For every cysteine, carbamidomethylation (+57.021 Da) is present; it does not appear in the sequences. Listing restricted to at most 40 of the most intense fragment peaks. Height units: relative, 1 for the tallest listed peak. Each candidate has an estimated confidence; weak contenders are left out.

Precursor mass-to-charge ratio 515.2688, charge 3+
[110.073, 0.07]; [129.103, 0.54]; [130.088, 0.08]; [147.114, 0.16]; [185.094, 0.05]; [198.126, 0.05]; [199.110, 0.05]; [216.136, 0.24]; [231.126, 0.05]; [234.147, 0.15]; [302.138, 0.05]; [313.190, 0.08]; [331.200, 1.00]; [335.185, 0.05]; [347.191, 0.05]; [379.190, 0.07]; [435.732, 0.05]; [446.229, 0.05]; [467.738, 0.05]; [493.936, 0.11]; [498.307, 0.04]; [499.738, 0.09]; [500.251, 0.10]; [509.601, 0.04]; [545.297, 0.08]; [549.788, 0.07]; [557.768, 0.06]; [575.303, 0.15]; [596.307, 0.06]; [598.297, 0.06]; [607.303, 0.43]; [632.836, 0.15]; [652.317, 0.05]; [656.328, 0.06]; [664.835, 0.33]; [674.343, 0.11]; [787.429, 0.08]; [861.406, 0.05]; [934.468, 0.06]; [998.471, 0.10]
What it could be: {"SKHM(+15.99)EKLEVDPSK": "firm, 99%"}
PTMs: oxidation on M4; Chemical formula: C65H110N18O23S; Theoretical neutral mass: 1542.7712 Da; Error: +8.7 ppm; Explained intensity: 84%; Bond coverage: 9 of 12; Protein: Dynein axonemal assembly factor 11 (DNAAF11, Q86X45); Location: 410-422; Taxon: Homo sapiens
Peak identities:
[110.073, 0.07] "Imm-H"; [129.103, 0.54] "y1-H2O"; [130.088, 0.08] "y1-NH3"; [147.114, 0.16] "y1"; [185.094, 0.05] "internal PS"; [198.126, 0.05] "b2-H2O"; [199.110, 0.05] "b2-NH3"; [216.136, 0.24] "b2"; [231.126, 0.05] "n/a"; [234.147, 0.15] "y2"; [302.138, 0.05] "n/a"; [313.190, 0.08] "y3-H2O"; [331.200, 1.00] "y3"; [335.185, 0.05] "b3-H2O"; [347.191, 0.05] "n/a"; [379.190, 0.07] "b6++"; [435.732, 0.05] "b7++"; [446.229, 0.05] "y4"; [467.738, 0.05] "n/a"; [493.936, 0.11] "precursor-CH4SO+++"; [498.307, 0.04] "n/a"; [499.738, 0.09] "n/a"; [500.251, 0.10] "b8++"; [509.601, 0.04] "n/a"; [545.297, 0.08] "y5"; [549.788, 0.07] "b9++"; [557.768, 0.06] "n/a"; [575.303, 0.15] "n/a"; [596.307, 0.06] "y10++"; [598.297, 0.06] "b10-H2O++"; [607.303, 0.43] "b10++"; [632.836, 0.15] "y11-CH4SO++"; [652.317, 0.05] "n/a"; [656.328, 0.06] "y6-H2O"; [664.835, 0.33] "y11++"; [674.343, 0.11] "y6"; [787.429, 0.08] "y7"; [861.406, 0.05] "n/a"; [934.468, 0.06] "n/a"; [998.471, 0.10] "n/a"

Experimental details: The sample material stems from Homo sapiens. Proteolytic enzyme: trypsin. Peptide fragmentation: HCD.